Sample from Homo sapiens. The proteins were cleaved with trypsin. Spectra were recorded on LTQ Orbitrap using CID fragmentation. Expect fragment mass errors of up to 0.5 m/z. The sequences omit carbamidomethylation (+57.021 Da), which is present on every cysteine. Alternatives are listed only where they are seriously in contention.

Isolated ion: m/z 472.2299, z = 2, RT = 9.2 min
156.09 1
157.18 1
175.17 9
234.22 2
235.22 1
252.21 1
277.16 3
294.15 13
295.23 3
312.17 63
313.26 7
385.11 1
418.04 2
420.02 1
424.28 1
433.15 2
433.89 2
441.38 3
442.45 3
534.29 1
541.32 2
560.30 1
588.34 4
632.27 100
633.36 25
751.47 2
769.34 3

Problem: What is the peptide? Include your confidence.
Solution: TCRVDHR
Match confidence: 95%
Other possibilities: none

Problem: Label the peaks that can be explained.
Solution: 175.17 y1 | 294.15 y2-H2O | 312.17 y2 | 418.04 b3 | 632.27 b5 | 633.36 b5 M+1 | 751.47 b6-H2O | 769.34 b6

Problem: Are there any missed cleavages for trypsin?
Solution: 1: after R3.